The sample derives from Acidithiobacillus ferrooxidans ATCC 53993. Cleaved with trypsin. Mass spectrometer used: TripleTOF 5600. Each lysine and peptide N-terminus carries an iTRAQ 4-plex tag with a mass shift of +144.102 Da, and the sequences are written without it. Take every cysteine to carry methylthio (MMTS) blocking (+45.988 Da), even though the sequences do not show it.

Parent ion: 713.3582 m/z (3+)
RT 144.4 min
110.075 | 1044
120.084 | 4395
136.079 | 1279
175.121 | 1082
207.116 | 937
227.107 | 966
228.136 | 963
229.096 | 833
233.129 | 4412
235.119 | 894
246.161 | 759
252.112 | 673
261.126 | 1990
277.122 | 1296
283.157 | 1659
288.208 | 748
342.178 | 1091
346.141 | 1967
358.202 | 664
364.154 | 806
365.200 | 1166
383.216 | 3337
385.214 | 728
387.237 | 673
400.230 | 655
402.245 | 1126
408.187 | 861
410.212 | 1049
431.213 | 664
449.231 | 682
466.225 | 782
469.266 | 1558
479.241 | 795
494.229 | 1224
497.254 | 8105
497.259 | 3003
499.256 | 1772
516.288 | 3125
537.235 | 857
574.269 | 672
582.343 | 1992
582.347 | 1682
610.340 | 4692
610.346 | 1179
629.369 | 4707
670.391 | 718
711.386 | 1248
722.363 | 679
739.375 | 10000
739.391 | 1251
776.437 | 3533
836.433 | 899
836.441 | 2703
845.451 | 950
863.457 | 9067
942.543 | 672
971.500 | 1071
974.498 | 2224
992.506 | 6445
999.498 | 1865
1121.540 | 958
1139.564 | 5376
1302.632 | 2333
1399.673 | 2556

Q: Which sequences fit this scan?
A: {"THNLEPYFESFINNLR": "99%"}

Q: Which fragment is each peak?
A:
175.12 → y1
228.14 → int NL
246.16 → b1
288.21 → y2
342.18 → int INN
365.20 → b2-H2O
383.22 → b2
385.21 → y3-NH3
402.25 → y3
408.19 → int PYF
410.21 → b6-NH3++
469.27 → a3
479.24 → b3-H2O
497.26 → b3
499.26 → y4-NH3
516.29 → y4
537.24 → int EPYF
582.35 → a4
610.34 → b4
629.37 → y5
711.39 → a5
722.36 → b5-NH3
739.39 → b5
776.44 → y6
836.44 → b6
845.45 → y7-H2O
863.46 → y7
971.50 → a7
974.50 → y8-H2O
992.51 → y8
999.50 → b7
1139.56 → y9
1302.63 → y10
1399.67 → y11

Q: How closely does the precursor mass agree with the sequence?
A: The error is -8.7 ppm, given a calculated m/z of 713.3644.